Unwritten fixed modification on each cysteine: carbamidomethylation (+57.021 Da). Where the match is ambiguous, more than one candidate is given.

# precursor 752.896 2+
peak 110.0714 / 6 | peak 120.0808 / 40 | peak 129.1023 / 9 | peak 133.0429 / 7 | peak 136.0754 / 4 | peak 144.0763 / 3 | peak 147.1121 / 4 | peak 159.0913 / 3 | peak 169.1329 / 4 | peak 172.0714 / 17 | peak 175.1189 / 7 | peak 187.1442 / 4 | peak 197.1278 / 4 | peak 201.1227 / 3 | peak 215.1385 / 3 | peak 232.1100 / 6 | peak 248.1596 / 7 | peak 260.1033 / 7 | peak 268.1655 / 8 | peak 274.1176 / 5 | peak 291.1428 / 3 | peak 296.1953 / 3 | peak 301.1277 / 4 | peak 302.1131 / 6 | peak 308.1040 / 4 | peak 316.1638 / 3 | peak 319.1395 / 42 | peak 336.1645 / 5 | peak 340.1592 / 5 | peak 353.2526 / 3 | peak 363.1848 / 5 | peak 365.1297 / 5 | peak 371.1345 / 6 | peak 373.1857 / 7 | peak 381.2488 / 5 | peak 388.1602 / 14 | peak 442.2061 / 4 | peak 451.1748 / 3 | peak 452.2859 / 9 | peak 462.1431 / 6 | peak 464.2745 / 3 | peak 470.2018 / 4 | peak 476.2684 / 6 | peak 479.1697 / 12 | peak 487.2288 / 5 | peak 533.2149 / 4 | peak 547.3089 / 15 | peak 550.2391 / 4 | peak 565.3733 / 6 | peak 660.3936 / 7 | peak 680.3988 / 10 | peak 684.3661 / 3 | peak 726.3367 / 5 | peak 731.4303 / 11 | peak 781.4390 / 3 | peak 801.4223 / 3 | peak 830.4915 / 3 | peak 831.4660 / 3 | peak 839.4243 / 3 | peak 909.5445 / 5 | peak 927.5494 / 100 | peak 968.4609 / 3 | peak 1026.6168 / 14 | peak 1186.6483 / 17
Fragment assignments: [(147.11, "y_1 +K"), (248.16, "y_2 +T"), (363.18, "y_3 +D"), (476.27, "y_4 +L"), (547.31, "y_5 +A"), (660.39, "y_6 +I"), (731.43, "y_7 +A"), (830.49, "y_8 +V"), (927.55, "y_9 +P"), (464.27, "y_9++"), (1026.62, "y_10 +V"), (1186.65, "y_11 +C"), (172.07, "b_2 +NG"), (319.14, "b_3 +F"), (479.17, "b_4 +C"), (129.10, "y_1-H2O"), (909.54, "y_9-H2O"), (301.13, "b_3-H2O"), (302.11, "b_3-NH3"), (462.14, "b_4-NH3"), (144.08, "a_2"), (291.14, "a_3"), (451.17, "a_4"), (169.13, "VP-CO internal"), (197.13, "VP internal"), (232.11, "CV-CO internal"), (260.10, "CV internal"), (268.17, "PVA internal"), (296.20, "VPV internal"), (308.10, "FC internal"), (365.13, "GFC internal"), (381.25, "PVAI internal"), (452.29, "PVAIA internal"), (565.37, "PVAIAL internal"), (120.08, "immonium F"), (133.04, "immonium C(cam)")]
Call: NGFCVPVAIALDTK (very strong, 99%)
Mods: only the fixed ones
Calculated mass: 1503.7756 Da
Matched intensity: 76%
Backbone bonds with an ion: 12 of 13
Residues whose order the peaks leave open: N1-G2

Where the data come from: The specimen is from Nasonia vitripennis. Protease used: trypsin. The spectra were recorded on Q Exactive HF.